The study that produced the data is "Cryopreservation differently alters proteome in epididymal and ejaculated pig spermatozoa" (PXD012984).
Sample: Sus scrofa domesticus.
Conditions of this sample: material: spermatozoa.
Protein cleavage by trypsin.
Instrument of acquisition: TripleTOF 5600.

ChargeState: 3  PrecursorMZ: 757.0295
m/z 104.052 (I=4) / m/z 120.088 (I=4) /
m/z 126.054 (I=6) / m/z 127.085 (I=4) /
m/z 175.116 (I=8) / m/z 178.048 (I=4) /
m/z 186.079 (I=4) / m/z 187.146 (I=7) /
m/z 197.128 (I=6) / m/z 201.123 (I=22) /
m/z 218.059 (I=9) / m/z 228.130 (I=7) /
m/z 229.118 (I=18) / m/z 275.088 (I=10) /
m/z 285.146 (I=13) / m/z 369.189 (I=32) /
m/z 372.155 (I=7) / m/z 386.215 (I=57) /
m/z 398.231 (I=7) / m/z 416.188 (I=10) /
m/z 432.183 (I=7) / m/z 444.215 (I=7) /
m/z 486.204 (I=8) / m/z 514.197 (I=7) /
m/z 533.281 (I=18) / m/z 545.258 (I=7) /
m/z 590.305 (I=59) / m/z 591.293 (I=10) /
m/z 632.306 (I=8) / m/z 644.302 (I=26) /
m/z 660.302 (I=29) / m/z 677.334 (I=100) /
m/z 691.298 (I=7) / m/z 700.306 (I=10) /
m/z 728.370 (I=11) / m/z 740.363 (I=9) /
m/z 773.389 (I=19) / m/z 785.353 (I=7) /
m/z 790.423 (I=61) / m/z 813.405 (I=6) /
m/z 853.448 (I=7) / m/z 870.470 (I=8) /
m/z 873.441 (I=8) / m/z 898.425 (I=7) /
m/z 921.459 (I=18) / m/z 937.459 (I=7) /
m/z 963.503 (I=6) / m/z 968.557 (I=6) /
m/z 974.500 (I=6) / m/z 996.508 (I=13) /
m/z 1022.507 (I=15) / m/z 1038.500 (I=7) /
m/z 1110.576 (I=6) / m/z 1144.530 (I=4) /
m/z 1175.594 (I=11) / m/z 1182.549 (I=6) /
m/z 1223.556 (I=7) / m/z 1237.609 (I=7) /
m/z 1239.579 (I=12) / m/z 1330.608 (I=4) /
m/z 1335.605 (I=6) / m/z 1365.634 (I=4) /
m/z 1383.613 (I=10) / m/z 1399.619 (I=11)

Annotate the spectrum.
- 104.05: immonium M
- 175.12: y1
- 201.12: a2
- 218.06: internal-C(cam)G
- 229.12: b2
- 369.19: y3-NH3
- 386.22: y3
- 514.20: b5-NH3
- 533.28: y4
- 590.31: y5
- 644.30: b6
- 660.30: y6-NH3
- 677.33: y6
- 691.30: y13-H2O++
- 700.31: y13++
- 740.36: b7-NH3
- 773.39: y7-NH3
- 790.42: y7
- 813.41: y15++
- 853.45: b8-NH3
- 870.47: b8
- 937.46: y8
- 974.50: y9-CH4SO
- 1038.50: y9
- 1144.53: b11
- 1182.55: y11
- 1239.58: y12
- 1335.61: y13-CH4SO
- 1399.62: y13

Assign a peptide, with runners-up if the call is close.
DLMGNILLC(cam)GGSTM(ox)LSGFPNR - 0.99

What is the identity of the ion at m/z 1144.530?
That peak, m/z 1144.530, is b11: the first 11 residues (DLMGNILLCGG), charge 1+.

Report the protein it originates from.
Actin-like protein 7A (ACTL7A, A0A8D1FNL3), residues 357 to 377.

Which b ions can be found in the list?
b2, b6, b8 and b11.